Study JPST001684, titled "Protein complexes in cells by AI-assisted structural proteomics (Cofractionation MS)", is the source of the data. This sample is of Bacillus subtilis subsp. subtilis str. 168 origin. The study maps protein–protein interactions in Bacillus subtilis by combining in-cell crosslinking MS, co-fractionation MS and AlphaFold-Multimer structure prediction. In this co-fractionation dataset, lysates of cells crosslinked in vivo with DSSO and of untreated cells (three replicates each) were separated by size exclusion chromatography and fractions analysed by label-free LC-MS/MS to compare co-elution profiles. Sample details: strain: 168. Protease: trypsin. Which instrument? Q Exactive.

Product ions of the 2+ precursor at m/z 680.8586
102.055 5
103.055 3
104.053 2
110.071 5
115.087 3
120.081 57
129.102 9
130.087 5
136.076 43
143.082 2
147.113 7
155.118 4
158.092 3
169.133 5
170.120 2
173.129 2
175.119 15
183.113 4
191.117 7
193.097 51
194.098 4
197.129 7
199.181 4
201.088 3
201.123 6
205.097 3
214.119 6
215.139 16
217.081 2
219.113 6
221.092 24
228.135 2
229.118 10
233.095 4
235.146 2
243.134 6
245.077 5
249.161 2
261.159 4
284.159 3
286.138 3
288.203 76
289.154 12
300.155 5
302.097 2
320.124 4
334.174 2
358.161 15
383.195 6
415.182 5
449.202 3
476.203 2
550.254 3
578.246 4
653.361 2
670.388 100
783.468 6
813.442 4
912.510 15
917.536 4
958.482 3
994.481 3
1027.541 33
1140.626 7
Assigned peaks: no assignments
Suggested sequence: none found
Neutral mass: 1359.703 Da